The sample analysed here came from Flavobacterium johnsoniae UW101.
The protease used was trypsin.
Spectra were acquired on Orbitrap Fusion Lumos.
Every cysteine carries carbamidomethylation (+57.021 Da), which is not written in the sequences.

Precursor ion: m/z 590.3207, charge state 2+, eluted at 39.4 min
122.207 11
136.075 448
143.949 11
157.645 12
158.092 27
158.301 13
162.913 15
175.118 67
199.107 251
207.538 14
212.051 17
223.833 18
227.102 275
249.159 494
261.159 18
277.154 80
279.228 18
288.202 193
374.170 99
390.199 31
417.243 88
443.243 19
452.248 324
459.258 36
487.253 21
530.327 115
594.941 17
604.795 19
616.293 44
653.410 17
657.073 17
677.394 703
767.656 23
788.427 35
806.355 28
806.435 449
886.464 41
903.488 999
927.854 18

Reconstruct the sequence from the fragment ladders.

For the precursor at m/z 590.3207 in charge state 2+, the neutral mass is 1178.627 Da.

y series read C-terminus first; origin at water plus a proton (19.018):
y1 175.118: +156.100 = R
y2 288.202: +113.084 = L/I
y3 417.243: +129.041 = E
y4 530.327: +113.084 = L/I
y5 677.394: +147.067 = F
y6 806.435: +129.041 = E
y7 903.488: +97.053 = P
Remainder from the last y ion to MH+: 276.15 = a gap consistent with L/I + Y

The steps fix <gap 276.15>PEFLELR, where a mass stands for residues that they leave open. Mass does not tell L from I, so L stands for either.

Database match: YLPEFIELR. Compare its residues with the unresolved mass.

YL weighs 276.147, for the gap of 276.15.
Total: 1178.634 Da calculated, 1178.627 Da from the precursor.

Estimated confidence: very high, 99%
Fragment matches:
mz,ion
136.075,imm(Y)
158.092,y1-NH3+
175.118,y1+
199.107,internal PE-CO
227.102,internal PE
249.159,a2+
261.159,internal FI
277.154,b2+
288.202,y2+
374.170,internal PEF
390.199,internal EFI
417.243,y3+
443.243,y7-H2O++
452.248,y7++
487.253,internal LPEF
530.327,y4+
616.293,internal PEFIE
677.394,y5+
788.427,y6-H2O+
806.435,y6+
886.464,y7-NH3+
903.488,y7+